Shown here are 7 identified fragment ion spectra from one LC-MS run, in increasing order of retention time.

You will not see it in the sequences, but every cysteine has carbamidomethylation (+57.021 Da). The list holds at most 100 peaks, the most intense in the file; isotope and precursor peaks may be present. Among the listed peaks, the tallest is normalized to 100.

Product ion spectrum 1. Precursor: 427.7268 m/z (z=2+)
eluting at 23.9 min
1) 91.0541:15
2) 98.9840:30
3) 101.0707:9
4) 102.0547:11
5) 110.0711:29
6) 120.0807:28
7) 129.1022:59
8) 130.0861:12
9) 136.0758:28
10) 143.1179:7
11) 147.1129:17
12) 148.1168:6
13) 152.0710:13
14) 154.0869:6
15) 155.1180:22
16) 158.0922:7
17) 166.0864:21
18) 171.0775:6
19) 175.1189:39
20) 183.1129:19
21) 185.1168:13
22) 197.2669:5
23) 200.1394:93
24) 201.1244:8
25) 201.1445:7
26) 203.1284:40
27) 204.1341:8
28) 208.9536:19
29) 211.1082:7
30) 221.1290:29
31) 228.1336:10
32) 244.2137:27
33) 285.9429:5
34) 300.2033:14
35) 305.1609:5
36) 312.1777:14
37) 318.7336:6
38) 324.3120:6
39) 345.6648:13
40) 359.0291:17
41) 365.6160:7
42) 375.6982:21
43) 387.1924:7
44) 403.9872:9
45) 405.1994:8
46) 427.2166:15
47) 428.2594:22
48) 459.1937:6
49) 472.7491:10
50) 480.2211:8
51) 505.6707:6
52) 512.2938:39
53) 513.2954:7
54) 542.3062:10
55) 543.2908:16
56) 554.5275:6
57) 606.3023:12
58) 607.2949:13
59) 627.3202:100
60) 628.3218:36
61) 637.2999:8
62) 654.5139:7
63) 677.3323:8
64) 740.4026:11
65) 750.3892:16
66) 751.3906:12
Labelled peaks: y1 +R at 175.1189; y2 +H at 312.1777; y4 +SI at 512.2938; y5 +D at 627.3202; y6 +I at 740.4026; b2 +NI at 228.1336; y1-NH3 at 158.0922; y5-H2O 2+ at 305.1609; b2-NH3 at 211.1082; a2 at 200.1394; imm(H) at 110.0711; a2 isotope at 201.1445; y4 isotope at 513.2954; y5 isotope at 628.3218
Candidates:
- NIDSIHR, 0.99
Chemical formula: C35H59N13O12; Precursor error: -1.8 ppm; Explained intensity: 35%; Backbone bonds with an ion: 5 of 6; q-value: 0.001; Order not shown by the fragments: S4-I5

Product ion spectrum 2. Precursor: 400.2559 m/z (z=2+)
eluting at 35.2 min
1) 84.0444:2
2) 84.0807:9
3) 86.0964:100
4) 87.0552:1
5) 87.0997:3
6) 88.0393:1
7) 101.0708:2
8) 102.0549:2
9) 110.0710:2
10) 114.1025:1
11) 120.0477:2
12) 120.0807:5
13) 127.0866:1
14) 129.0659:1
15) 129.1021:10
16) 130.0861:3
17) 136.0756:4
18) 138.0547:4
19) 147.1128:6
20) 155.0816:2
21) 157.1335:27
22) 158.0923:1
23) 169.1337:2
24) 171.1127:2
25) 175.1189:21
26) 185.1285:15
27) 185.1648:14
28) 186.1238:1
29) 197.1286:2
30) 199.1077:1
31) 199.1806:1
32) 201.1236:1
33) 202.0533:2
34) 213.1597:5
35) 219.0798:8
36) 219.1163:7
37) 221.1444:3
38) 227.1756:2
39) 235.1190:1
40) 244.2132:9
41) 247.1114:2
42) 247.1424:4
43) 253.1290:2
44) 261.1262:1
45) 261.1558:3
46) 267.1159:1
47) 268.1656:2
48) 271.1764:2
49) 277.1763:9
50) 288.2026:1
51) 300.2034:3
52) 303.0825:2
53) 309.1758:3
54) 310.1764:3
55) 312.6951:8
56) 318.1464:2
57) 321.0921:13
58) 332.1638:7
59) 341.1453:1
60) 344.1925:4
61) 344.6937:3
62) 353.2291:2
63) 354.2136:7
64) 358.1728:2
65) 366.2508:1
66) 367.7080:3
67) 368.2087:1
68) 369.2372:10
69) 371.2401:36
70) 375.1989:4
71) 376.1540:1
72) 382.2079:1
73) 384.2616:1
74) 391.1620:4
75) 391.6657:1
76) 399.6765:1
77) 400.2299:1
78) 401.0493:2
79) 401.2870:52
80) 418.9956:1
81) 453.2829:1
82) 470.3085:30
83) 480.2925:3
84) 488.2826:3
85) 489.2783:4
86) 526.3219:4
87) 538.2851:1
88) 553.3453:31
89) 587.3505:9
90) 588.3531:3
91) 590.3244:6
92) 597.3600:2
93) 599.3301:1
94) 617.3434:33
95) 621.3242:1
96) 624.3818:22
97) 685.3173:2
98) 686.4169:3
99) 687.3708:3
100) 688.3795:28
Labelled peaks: y1 +K at 147.1128; y2 +N at 261.1558; y3 +N at 375.1989; y4 +L at 488.2826; y5 +V at 587.3505; y6 +V at 686.4169; b2 +IV at 213.1597; y1-H2O at 129.1021; y1-NH3 at 130.0861; y3-NH3 at 358.1728; a2 at 185.1648; imm(K-NH3) at 84.0807; imm(L/I) at 86.0964; imm(N) at 87.0552; imm(L/I) isotope at 87.0997; y5 isotope at 588.3531
Candidates:
- IVVLNNK, 0.99
Chemical formula: C36H66N10O10; Precursor error: +1.1 ppm; Explained intensity: 26%; Backbone bonds with an ion: 6 of 6; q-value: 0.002; Order not shown by the fragments: none
Probable co-eluting peptide: LAM(+15.99)VPVR (2+, m/z 401.24): y1 at 175.1189; b2 at 185.1285; b3 at 332.1638; y3 at 371.2401; y4 at 470.3085; y5 at 617.3434; y6 at 688.3795

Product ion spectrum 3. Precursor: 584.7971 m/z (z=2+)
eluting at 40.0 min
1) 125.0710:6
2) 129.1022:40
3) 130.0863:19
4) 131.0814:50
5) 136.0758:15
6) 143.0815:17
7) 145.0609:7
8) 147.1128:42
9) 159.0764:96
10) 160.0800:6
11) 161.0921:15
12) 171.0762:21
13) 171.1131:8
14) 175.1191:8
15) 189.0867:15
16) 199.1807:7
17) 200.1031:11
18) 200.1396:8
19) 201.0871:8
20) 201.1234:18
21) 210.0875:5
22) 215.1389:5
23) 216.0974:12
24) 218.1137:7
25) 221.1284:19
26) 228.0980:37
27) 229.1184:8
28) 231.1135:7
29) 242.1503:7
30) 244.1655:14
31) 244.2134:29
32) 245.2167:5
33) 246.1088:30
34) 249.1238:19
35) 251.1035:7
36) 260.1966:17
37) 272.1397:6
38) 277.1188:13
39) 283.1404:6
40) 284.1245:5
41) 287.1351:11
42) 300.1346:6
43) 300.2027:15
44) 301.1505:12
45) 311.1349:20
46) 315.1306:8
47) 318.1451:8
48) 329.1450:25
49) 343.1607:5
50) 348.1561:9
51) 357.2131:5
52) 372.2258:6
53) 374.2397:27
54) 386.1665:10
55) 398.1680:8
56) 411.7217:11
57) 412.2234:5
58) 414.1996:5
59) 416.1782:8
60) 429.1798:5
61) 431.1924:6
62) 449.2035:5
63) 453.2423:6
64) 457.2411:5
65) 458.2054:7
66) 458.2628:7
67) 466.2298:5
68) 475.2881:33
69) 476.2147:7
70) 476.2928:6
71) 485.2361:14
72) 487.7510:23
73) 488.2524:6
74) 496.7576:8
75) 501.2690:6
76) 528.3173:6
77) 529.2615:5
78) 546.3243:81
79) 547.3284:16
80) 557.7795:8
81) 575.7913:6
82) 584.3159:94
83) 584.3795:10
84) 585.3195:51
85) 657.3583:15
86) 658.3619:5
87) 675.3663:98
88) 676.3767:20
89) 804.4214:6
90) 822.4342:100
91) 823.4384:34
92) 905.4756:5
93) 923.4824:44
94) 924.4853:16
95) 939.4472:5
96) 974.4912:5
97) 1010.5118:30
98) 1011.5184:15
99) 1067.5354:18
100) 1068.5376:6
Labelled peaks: y1 +K at 147.1128; y2 +I at 260.1966; y3 +N at 374.2397; y4 +T at 475.2881; y5 +A at 546.3243; y6 +E at 675.3663; y7 +F at 822.4342; y7 2+ at 411.7217; y8 +T at 923.4824; y9 +S at 1010.5118; y10 +G at 1067.5354; b2 +TG at 159.0764; b3 +S at 246.1088; y1-H2O at 129.1022; y1-NH3 at 130.0863; y3-NH3 at 357.2131; y4-NH3 at 458.2628; y5-H2O at 528.3173; y6-H2O at 657.3583; y7-H2O at 804.4214; y8-H2O at 905.4756; y8-H2O 2+ at 453.2423; y9-H2O 2+ at 496.7576; b3-H2O at 228.0980; b4-H2O at 329.1450; b5-H2O at 476.2147; a2 at 131.0814; a3 at 218.1137; parent-H2O 2+ at 575.7913; int(GS) at 145.0609; int(ST-CO) at 161.0921; int(ST-H2O) at 171.0762; int(ST) at 189.0867; int(EA) at 201.0871; int(TN) at 216.0974; int(TF-CO) at 221.1284; int(TF-H2O) at 231.1135; int(TF) at 249.1238; int(FE) at 277.1188; int(ATN) at 287.1351; int(FEA) at 348.1561; int(EATN) at 416.1782; int(TFEA) at 449.2035; b2 isotope at 160.0800; y7 2+ isotope at 412.2234; y4 isotope at 476.2928; y5 isotope at 547.3284; y6-H2O isotope at 658.3619; y7 isotope at 823.4384; y8 isotope at 924.4853; y9 isotope at 1011.5184; y10 isotope at 1068.5376
Candidates:
- TGSTFEATNIK, 0.99
Chemical formula: C50H81N13O19; Precursor error: +2.1 ppm; Explained intensity: 67%; Backbone bonds with an ion: 10 of 10; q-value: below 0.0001; Order not shown by the fragments: none

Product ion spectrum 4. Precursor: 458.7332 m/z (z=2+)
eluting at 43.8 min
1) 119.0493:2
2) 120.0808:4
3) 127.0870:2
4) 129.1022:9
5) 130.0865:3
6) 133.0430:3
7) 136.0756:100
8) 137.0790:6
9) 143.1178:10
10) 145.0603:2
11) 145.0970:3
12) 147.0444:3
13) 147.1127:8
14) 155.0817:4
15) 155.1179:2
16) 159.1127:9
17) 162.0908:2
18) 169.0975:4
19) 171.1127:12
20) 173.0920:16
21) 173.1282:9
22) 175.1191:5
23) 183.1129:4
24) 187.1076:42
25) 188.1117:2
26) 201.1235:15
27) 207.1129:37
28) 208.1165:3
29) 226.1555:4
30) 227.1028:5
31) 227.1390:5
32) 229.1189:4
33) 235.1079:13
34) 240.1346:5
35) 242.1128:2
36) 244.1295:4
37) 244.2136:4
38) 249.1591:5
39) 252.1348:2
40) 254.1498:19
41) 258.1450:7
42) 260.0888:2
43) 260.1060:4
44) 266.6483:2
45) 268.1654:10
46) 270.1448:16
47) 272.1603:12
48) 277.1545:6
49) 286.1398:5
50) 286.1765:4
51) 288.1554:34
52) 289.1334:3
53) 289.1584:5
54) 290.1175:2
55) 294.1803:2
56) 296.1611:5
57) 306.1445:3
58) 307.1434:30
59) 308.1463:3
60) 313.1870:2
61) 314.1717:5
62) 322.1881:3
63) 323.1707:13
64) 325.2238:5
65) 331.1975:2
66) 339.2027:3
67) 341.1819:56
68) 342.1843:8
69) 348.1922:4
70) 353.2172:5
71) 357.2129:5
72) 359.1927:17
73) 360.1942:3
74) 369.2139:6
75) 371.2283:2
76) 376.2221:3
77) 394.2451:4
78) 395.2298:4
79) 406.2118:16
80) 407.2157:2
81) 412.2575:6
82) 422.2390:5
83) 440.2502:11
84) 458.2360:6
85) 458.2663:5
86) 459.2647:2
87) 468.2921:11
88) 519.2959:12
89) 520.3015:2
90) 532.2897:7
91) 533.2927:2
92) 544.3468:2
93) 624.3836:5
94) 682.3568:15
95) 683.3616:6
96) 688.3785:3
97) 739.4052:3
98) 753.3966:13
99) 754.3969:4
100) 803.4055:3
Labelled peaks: y1 +K at 147.1127; y2 +C at 307.1434; y3 +V at 406.2118; y4 +L at 519.2959; y5 +Y at 682.3568; y6 +A at 753.3966; b2 +YA at 235.1079; y1-H2O at 129.1022; y1-NH3 at 130.0865; y2-H2O at 289.1334; y2-NH3 at 290.1175; a2 at 207.1129; int(AYL) at 348.1922; int(YLV) at 376.2221; imm(C(cam)) at 133.0430; imm(Y) at 136.0756; imm(Y) isotope at 137.0790; a2 isotope at 208.1165; y2 isotope at 308.1463; y3 isotope at 407.2157; y4 isotope at 520.3015; y5 isotope at 683.3616; y6 isotope at 754.3969
Candidates:
- YAYLVCK, 0.99
Chemical formula: C43H65N9O11S; Precursor error: -0.6 ppm; Explained intensity: 36%; Backbone bonds with an ion: 6 of 6; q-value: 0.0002; Order not shown by the fragments: none

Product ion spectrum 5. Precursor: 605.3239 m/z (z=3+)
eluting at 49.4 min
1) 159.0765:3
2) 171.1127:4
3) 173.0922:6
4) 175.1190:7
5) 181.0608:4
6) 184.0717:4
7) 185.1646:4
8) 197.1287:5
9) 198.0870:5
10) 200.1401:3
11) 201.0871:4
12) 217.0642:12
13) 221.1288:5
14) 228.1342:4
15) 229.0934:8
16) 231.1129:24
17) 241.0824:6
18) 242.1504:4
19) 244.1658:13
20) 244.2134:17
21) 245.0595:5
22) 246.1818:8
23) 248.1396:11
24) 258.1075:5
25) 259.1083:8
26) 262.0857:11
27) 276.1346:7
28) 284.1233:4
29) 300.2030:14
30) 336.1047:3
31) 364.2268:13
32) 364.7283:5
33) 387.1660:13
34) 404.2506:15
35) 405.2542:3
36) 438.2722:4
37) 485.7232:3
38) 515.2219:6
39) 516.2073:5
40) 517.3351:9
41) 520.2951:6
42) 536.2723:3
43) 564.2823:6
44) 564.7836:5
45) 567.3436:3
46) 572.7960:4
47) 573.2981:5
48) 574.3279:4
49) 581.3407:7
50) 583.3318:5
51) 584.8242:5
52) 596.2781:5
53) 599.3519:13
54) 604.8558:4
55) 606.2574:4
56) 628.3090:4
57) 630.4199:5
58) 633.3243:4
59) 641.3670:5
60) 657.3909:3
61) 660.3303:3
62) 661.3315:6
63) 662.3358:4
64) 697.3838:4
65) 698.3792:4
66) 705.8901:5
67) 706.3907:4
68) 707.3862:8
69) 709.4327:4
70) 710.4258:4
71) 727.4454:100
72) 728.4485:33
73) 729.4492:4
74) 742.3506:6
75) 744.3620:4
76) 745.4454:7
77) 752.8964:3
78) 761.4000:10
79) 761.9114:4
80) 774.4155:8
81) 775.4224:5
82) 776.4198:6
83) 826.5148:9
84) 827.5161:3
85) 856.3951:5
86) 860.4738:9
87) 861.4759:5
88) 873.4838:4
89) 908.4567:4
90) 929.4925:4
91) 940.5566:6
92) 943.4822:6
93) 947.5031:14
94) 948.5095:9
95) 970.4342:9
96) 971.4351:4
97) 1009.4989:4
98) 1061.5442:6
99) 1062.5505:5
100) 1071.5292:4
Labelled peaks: y6 at 727.4454; y6 2+ at 364.2268; y7 +V at 826.5148; y8 +N at 940.5566; y10 2+ +NN at 584.8242; y11 2+ +L at 641.3670; y12 2+ +E at 705.8901; b2 +QF at 276.1346; y6-H2O at 709.4327; y6-NH3 at 710.4258; b2-NH3 at 259.1083; b3-NH3 at 387.1660; b4-H2O at 515.2219; b4-NH3 at 516.2073; b5-H2O at 628.3090; b6-H2O at 742.3506; b7-H2O at 856.3951; b8-H2O at 970.4342; b13-NH3 2+ at 761.4000; a2 at 248.1396; int(PVRVE) at 581.3407; y6 2+ isotope at 364.7283; y12 2+ isotope at 706.3907; y6 isotope at 728.4485; y6 2nd isotope at 729.4492; y7 isotope at 827.5161; b8-H2O isotope at 971.4351
Candidates:
- QFQELNNNVPVRVEK, 0.99
Chemical formula: C79H128N24O25; Precursor error: +0.9 ppm; Explained intensity: 40%; Backbone bonds with an ion: 7 of 14; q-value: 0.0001; Order not shown by the fragments: Q1-F2, P10-K15
Probable co-eluting peptide: M(+15.99)NSDDLLGTVK (2+, m/z 604.80): y2 at 246.1818; b2 at 262.0857; y4 at 404.2506; y5 at 517.3351; y6 at 630.4199; y7 at 745.4454; y8 at 860.4738; y9 at 947.5031; y10 at 1061.5442

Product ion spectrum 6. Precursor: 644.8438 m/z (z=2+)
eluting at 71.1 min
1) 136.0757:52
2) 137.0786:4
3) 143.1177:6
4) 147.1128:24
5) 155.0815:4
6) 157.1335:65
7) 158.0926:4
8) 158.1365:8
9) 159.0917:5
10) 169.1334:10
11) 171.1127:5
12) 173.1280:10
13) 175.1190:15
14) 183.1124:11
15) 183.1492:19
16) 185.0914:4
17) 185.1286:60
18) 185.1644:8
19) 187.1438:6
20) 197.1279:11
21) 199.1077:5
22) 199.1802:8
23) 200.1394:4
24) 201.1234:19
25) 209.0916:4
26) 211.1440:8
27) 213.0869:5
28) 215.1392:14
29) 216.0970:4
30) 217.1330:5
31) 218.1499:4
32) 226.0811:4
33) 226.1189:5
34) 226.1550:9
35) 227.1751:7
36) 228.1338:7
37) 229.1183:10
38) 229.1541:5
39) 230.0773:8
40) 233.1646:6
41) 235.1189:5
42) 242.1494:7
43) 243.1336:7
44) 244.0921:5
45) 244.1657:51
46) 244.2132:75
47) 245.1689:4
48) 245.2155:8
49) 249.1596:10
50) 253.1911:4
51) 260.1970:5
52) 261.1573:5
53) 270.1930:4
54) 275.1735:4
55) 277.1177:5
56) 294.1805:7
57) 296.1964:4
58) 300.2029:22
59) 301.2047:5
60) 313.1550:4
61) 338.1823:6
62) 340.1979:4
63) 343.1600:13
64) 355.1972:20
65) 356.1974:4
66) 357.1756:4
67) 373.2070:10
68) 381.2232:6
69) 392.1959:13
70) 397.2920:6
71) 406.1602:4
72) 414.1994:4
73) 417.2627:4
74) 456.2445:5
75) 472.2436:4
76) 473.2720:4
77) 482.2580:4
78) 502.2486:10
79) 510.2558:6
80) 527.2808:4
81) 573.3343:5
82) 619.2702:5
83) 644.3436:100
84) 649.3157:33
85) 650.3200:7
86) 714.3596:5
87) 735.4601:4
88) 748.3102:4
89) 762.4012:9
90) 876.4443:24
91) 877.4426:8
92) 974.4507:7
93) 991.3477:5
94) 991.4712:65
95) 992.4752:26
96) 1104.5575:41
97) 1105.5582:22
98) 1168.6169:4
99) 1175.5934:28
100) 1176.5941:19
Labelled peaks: y1 +K at 147.1128; y2 +P at 244.1657; y3 +E at 373.2070; y4 +E at 502.2486; y5 +F at 649.3157; y6 +L at 762.4012; y7 +N at 876.4443; y8 +D at 991.4712; y9 +I at 1104.5575; y10 +A at 1175.5934; b2 +IA at 185.1286; b5 +IDN at 527.2808; y2-H2O at 226.1550; y3-H2O at 355.1972; y8-NH3 at 974.4507; b5-NH3 at 510.2558; a2 at 157.1335; int(NL-CO) at 200.1394; int(ID-CO) at 201.1234; int(NL) at 228.1338; int(ID) at 229.1183; int(DN) at 230.0773; int(LF-CO) at 233.1646; int(LF) at 261.1573; int(FE) at 277.1177; int(IDN) at 343.1600; int(FEE) at 406.1602; int(AIDN) at 414.1994; int(IDNL) at 456.2445; a2 isotope at 158.1365; y2 isotope at 245.1689; y3-H2O isotope at 356.1974; y5 isotope at 650.3200; y7 isotope at 877.4426; y8 isotope at 992.4752; y9 isotope at 1105.5582; y10 isotope at 1176.5941
Candidates:
- IAIDNLFEEPK, 0.99
Chemical formula: C59H93N13O19; Precursor error: +1.5 ppm; Explained intensity: 51%; Backbone bonds with an ion: 10 of 10; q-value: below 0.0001; Order not shown by the fragments: none

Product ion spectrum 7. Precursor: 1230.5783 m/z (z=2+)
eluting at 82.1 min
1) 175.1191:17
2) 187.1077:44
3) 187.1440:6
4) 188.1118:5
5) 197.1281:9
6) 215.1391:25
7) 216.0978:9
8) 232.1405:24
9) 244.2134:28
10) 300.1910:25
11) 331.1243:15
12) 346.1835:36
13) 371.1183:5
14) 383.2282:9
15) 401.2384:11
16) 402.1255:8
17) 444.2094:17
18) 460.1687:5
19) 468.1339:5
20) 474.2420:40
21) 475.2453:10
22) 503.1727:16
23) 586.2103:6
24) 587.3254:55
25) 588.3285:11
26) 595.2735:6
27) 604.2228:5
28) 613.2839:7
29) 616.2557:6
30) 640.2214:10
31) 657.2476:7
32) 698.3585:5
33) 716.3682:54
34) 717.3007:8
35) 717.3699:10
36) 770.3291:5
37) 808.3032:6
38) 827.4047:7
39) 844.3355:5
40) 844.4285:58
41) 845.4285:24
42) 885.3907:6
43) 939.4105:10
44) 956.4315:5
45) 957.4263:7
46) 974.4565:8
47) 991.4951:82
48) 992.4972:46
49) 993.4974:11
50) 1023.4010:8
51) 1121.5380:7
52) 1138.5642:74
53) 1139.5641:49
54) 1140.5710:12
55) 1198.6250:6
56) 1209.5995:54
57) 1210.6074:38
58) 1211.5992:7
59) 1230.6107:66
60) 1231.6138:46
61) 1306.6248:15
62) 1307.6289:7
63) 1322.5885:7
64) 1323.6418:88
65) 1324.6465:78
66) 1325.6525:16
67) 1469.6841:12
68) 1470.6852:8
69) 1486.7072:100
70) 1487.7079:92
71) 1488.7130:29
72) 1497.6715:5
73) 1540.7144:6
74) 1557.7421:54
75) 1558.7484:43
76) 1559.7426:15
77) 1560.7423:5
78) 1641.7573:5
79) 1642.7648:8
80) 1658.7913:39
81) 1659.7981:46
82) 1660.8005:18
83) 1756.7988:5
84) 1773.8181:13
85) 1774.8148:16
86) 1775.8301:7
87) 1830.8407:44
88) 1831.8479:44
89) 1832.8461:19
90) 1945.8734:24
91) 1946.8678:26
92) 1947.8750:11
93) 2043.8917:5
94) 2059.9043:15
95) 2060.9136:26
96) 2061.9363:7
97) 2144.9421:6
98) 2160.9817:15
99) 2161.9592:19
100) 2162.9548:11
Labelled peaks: y1 +R at 175.1191; y2 +G at 232.1405; y3 +N at 346.1835; y4 +Q at 474.2420; y5 +L at 587.3254; y6 +E at 716.3682; y7 +Q at 844.4285; y8 +F at 991.4951; y9 +F at 1138.5642; y10 +A at 1209.5995; y11 +N at 1323.6418; y12 +Y at 1486.7072; y13 +A at 1557.7421; y14 +T at 1658.7913; y15 +D at 1773.8181; y16 +G at 1830.8407; y17 +D at 1945.8734; y18 +N at 2059.9043; b2 +SV at 187.1077; b3 +I at 300.1910; b4 +T at 401.2384; b13 at 1322.5885; y6-H2O at 698.3585; y7-NH3 at 827.4047; y9-NH3 at 1121.5380; y11-NH3 at 1306.6248; y12-NH3 at 1469.6841; y13-NH3 at 1540.7144; y14-NH3 at 1641.7573; y15-NH3 at 1756.7988; b4-H2O at 383.2282; b6-NH3 at 613.2839; b9-H2O at 885.3907; b10-H2O at 956.4315; int(IT-CO) at 187.1440; int(IT-H2O) at 197.1281; int(IT) at 215.1391; int(TN) at 216.0978; int(TND) at 331.1243; int(NDGD) at 402.1255; int(ITND) at 444.2094; b2 isotope at 188.1118; y4 isotope at 475.2453; y5 isotope at 588.3285; y6 isotope at 717.3699; y7 isotope at 845.4285; y8 isotope at 992.4972; y8 2nd isotope at 993.4974; y9 isotope at 1139.5641; y9 2nd isotope at 1140.5710; y10 isotope at 1210.6074; y11-NH3 isotope at 1307.6289; y11 isotope at 1324.6465; y11 2nd isotope at 1325.6525; y12-NH3 isotope at 1470.6852; y12 isotope at 1487.7079; y12 2nd isotope at 1488.7130; y13 isotope at 1558.7484; y13 2nd isotope at 1559.7426; y13 3rd isotope at 1560.7423; y14-NH3 isotope at 1642.7648; y14 isotope at 1659.7981; y14 2nd isotope at 1660.8005; y15 isotope at 1774.8148; y15 2nd isotope at 1775.8301; y16 isotope at 1831.8479; y16 2nd isotope at 1832.8461; y17 isotope at 1946.8678; y17 2nd isotope at 1947.8750; y18 isotope at 2060.9136
Candidates:
- SVITNDGDTAYNAFFQELQNGR, 0.99
Chemical formula: C106H158N30O38; Precursor error: +2.7 ppm; Explained intensity: 84%; Backbone bonds with an ion: 20 of 21; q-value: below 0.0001; Order not shown by the fragments: S1-V2

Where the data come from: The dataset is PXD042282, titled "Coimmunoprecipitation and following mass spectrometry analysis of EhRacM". This one is from Entamoeba histolytica HM-1:IMSS. Recorded for this sample: strain: HM-1:IMSS; material: trophozoites; genotype: HA-EhRacM overexpression; treatment: DSP crosslinking; medium: BIS medium; extract: anti-HA co-immunoprecipitation eluate. Digestion protease: trypsin. Run on Orbitrap Fusion Lumos.